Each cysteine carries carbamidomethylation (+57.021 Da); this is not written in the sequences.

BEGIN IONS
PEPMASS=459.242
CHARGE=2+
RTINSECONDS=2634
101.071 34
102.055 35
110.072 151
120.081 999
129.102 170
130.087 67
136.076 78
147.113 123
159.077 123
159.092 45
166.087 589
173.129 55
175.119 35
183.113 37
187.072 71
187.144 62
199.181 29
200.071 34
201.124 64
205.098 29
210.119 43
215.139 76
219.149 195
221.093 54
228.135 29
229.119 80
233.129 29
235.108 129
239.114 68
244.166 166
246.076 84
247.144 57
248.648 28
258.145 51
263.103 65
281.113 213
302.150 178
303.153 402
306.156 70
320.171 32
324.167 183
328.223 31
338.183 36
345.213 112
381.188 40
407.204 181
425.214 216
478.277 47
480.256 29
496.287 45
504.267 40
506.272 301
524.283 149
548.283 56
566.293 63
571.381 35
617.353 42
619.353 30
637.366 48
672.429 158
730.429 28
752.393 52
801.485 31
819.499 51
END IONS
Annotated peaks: 110.072 -> imm(H), 120.081 -> imm(F), 166.087 -> y1, 173.129 -> int(TV-CO), 183.113 -> int(TV-H2O), 201.124 -> int(TV), 229.119 -> int(ID), 239.114 -> int(HT), 263.103 -> y2-H2O, 281.113 -> y2, 306.156 -> b3-H2O, 320.171 -> int(VHT-H2O), 324.167 -> b3, 338.183 -> int(VHT), 407.204 -> b4-H2O, 425.214 -> b4, 496.287 -> a5, 506.272 -> b5-H2O, 524.283 -> b5, 619.353 -> b6-H2O, 637.366 -> b6, 752.393 -> b7
Likeliest peptide: SVHTVIDF [confident, 98%]
Chemical formula: C42H64N10O13; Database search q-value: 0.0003; Protein match: Adseverin-like (LOC116296709, A0A6P8I6H3); Position in protein: 385-392

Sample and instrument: Biological source: Actinia fragacea. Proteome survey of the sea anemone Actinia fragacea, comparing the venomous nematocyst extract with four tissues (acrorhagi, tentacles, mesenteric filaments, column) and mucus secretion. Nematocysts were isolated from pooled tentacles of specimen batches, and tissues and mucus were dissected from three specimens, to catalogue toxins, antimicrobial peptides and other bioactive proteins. Cleaved with trypsin. Spectra were acquired by HCD fragmentation; the instrument was Q Exactive HF.